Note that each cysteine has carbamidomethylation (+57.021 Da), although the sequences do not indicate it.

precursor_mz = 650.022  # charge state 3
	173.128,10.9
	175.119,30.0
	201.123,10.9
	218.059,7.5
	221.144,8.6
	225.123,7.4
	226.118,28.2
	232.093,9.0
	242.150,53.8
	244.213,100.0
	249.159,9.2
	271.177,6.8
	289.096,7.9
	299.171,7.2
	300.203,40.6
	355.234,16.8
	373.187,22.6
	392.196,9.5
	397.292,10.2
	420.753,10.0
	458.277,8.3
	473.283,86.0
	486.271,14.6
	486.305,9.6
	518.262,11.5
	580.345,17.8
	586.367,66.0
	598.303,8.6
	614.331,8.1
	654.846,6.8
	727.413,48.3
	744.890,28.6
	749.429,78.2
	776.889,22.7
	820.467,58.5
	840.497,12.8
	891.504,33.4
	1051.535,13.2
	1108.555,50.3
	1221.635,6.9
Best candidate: IQLPQFIGCAAYLGQIR
ID confidence: 99%
Modifications: only the fixed ones; Explained intensity: 68%; Backbone bonds with an ion: 12 of 16; From protein: Grainin, putative (EHI_120360, B1N4A1); Residues: 166-182; Taxon: Entamoeba histolytica; Observed mass: 1947.044 Da
Annotated peaks: 175.12 y1 | 218.06 internal GC | 225.12 b2-17 | 226.12 internal PQ | 242.15 b2 | 271.18 y2-17 | 289.10 internal GCA | 299.17 internal LGQ | 355.23 b3 | 373.19 internal PQF | 473.28 y4 | 486.27 internal LPQF | 580.35 b5 | 586.37 y5 | 727.41 b6 | 749.43 y6 | 820.47 y7 | 840.50 b7 | 891.50 y8 | 1051.54 y9 | 1108.56 y10 | 1221.64 y11

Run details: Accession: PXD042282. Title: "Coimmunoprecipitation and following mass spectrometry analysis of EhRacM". The sample derives from Entamoeba histolytica HM-1:IMSS. Conditions of this sample: strain: HM-1:IMSS; material: trophozoites; genotype: empty vector (pEhEx-HA mock); treatment: DSP crosslinking; medium: BIS medium; extract: anti-HA co-immunoprecipitation eluate. The protease used was trypsin. The instrument used was Orbitrap Fusion Lumos.